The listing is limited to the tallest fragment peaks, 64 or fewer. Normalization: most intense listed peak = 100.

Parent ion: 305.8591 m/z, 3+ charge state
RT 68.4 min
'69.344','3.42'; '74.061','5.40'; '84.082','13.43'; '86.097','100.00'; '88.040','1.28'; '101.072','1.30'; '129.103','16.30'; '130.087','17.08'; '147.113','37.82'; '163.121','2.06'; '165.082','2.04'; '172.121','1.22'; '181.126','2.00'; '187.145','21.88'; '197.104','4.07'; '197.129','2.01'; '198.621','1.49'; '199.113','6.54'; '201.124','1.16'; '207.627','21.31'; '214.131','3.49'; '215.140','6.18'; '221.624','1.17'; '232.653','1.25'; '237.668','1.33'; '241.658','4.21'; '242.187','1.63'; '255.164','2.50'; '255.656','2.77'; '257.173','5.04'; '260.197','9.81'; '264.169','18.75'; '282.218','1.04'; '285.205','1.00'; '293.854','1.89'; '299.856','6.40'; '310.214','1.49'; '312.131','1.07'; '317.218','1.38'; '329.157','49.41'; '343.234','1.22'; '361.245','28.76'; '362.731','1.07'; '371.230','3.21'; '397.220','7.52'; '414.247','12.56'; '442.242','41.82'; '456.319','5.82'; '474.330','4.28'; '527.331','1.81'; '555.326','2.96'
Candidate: GRDLLTLK
Reliability: almost certain, 99%
Not ruled out: none found
Mods: none | Elemental formula: C40H74N12O12 | Monoisotopic mass: 914.5549 Da | Precursor mass error: +0.6 ppm | Matched intensity: 82% | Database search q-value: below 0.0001 | Measured neutral mass: 914.555 Da
Marked peaks: y1^2+ 74.061 | imm K-NH3 84.082 | imm L/I 86.097 | imm D 88.040 | y1-H2O 129.103 | y1-NH3 130.087 | y1 147.113 | b3^2+ 165.082 | y3-H2O^2+ 172.121 | y3^2+ 181.126 | int LT-CO 187.145 | b2-NH3 197.104 | int LT-H2O 197.129 | b2 214.131 | int LT 215.140 | b4^2+ 221.624 | y4^2+ 237.668 | y2-H2O 242.187 | y2 260.197 | y5-H2O^2+ 285.205 | p-H2O^3+ 299.856 | b3-NH3 312.131 | b3 329.157 | y3-H2O 343.234 | y3 361.245 | a4 414.247 | b4 442.242 | y4-H2O 456.319 | y4 474.330 | a5 527.331 | b5 555.326

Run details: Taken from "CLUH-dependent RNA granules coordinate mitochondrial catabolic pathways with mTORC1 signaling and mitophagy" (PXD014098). Material from Mus musculus was analysed. Conditions of this sample: material: primary hepatocytes; genotype: liver-specific Cluh knockout. Peptides were generated by digestion with trypsin. Setup: Q Exactive, HCD.